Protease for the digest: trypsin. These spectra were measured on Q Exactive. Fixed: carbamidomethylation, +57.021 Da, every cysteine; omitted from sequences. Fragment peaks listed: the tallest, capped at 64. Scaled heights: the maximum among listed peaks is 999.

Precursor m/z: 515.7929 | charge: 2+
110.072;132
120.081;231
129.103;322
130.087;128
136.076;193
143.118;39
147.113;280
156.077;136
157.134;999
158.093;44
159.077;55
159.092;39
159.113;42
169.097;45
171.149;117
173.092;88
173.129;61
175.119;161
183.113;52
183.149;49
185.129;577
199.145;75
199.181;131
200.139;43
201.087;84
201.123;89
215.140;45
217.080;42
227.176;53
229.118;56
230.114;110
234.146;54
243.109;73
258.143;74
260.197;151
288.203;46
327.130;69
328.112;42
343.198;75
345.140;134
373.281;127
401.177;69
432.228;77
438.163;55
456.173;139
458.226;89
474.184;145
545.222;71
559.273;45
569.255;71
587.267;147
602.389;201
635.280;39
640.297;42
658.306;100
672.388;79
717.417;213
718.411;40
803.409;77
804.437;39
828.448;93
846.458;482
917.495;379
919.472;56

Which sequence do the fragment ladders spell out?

From precursor m/z 515.7929 and charge 2+, the neutral mass comes to 1029.571 Da.

For the y series, read from the C-terminus and start from water plus a proton (19.018):
y1 147.113: +128.095 = K
y2 260.197: +113.084 = L/I
y3 373.281: +113.084 = L/I
y5 602.389: +229.108 = a gap that fits Q + T (order open)
y6 717.417: +115.028 = D
y7 846.458: +129.041 = E
y8 917.495: +71.037 = A
What remains between the final y ion and the whole peptide (MH+)? 113.08 = L/I

Stepping through the b ions from the N-terminus, beginning from a proton (1.007):
b2 185.129: +184.122 = a gap that fits A + L/I (order open)
b? 658.306: +473.177 = a stretch of undetermined residues
From the final b ion to the full peptide (MH+, water subtracted): 354.26 = a stretch of undetermined residues

Partial sequence: LAED<gap 229.108>LLK. Mass does not tell L from I, so L stands for either.

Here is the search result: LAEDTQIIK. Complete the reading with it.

229.108 Da is TQ, whose residues add up to 229.106.
Peptide mass: 1029.571 Da (calculated).

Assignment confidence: 0.99
Assigned peaks:
a2	157.134
b2	185.129
y7	846.458
y8	917.495
y1-H2O	129.103
y1	147.113
y6	717.417
y5	602.389
y2	260.197
int(EDTQ)	474.184
int(DTQ)	345.140
int(II-CO)	199.181
y1-NH3	130.087
y3	373.281
int(TQ)	230.114
b6	658.306
y7-H2O	828.448
int(DTQI)	458.226
int(AE-CO)	173.092
int(AE)	201.087
int(TQI)	343.198
int(DTQ-H2O)	327.130
int(II)	227.176
int(DT)	217.080
b6-H2O	640.297